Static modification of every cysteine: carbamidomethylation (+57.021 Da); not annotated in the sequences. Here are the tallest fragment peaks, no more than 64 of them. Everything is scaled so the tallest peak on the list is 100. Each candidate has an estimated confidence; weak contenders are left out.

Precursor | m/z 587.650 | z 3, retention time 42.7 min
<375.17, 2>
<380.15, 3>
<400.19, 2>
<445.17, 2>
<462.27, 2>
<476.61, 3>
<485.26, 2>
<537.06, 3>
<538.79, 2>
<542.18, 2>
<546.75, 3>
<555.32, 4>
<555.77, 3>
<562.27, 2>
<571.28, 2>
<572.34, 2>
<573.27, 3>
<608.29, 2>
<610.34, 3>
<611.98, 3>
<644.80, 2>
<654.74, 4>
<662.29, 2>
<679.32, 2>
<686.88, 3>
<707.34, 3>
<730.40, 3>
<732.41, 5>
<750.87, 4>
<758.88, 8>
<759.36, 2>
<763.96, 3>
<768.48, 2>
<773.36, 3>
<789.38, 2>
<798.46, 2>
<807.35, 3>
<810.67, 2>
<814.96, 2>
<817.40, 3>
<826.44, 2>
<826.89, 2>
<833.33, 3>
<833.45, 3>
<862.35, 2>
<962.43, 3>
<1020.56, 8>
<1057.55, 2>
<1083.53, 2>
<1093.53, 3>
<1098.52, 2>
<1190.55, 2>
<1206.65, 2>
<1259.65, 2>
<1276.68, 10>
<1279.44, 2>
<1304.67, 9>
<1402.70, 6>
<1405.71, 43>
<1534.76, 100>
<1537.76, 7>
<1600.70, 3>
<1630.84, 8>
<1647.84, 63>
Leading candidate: ILEEANAYREQVVAR (0.40)
Peak identities: 485.26 = b4, 555.32 = y5-NH3, 758.88 = y13-H2O++, 759.36 = y13-NH3++, 1020.56 = y8, 1259.65 = y11-NH3, 1276.68 = y11, 1405.71 = y12, 1534.76 = y13, 1647.84 = y14

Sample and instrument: Proteins were proteolysed with trypsin. Mass spectrometer used: timsTOF Pro.